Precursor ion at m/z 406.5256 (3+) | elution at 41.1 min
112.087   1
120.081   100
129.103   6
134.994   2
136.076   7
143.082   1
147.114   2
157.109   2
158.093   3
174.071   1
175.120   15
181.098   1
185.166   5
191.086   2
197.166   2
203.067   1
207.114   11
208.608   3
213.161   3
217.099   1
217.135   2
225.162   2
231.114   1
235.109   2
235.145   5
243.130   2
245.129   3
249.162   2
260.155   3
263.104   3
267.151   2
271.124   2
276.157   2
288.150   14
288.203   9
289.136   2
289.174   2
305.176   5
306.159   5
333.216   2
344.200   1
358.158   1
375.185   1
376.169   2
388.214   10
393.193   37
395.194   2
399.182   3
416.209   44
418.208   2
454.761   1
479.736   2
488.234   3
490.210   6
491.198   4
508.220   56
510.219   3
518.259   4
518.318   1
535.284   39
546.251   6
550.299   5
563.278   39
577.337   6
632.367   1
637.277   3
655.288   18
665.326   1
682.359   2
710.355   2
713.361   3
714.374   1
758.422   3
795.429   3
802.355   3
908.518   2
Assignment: RMQFFDSMR
Probability: 99%
Formula: C52H80N16O14S2; Error: +5.6 ppm; Bond coverage: 7 of 8; From protein: Potassium voltage-gated channel subfamily A member 10 (KCNA10, Q16322); Position in protein: 118-126; Species: Homo sapiens
Annotation: immonium R-NH3 at 112.087; immonium F at 120.081; y(1)-H2O at 157.109; y(1)-NH3 at 158.093; y(1) at 175.120; internal-DS at 203.067; b(3)++ at 208.608; internal-FD-CO at 235.109; a(2) at 260.155; internal-FD at 263.104; b(2)-NH3 at 271.124; b(2) at 288.150; y(2)-NH3 at 289.136; y(2) at 306.159; y(3)-H2O at 375.185; y(3)-NH3 at 376.169; a(3) at 388.214; y(3) at 393.193; b(3)-NH3 at 399.182; b(3) at 416.209; y(4)-H2O at 490.210; y(4)-NH3 at 491.198; y(4) at 508.220; a(4) at 535.284; b(4)-NH3 at 546.251; b(4) at 563.278; y(5)-H2O at 637.277; y(5) at 655.288; y(6) at 802.355

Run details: Sample source (organism): Homo sapiens. Proteins were cut into peptides with trypsin. Fragmentation | HCD.